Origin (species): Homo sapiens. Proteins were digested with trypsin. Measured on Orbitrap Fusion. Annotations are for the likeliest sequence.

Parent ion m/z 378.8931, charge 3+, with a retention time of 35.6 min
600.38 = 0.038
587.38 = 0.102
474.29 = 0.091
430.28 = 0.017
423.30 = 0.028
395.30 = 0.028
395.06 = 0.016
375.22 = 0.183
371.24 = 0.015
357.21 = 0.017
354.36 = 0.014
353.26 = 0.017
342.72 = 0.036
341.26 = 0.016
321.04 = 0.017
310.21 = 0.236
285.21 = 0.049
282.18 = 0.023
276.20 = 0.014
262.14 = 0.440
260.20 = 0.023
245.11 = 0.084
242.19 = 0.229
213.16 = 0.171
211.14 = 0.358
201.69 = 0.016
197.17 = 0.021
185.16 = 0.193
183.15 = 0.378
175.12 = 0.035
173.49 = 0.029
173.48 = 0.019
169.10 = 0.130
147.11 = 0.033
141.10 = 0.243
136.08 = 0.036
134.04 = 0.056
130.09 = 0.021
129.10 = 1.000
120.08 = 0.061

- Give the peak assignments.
  129.10 -> b2²⁺; 262.14 -> y2; 375.22 -> y3; 245.11 -> y2-NH3; 285.21 -> internal KR; 136.08 -> Imm-Y; 147.11 -> y1; 130.09 -> y1-NH3; 357.21 -> y3-H2O

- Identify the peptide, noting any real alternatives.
  KKRPSYLDK
Probability: 95%

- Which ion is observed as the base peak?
  mz=129.10; ion=b2²⁺; description=the first 2 residues (KK), charge 2+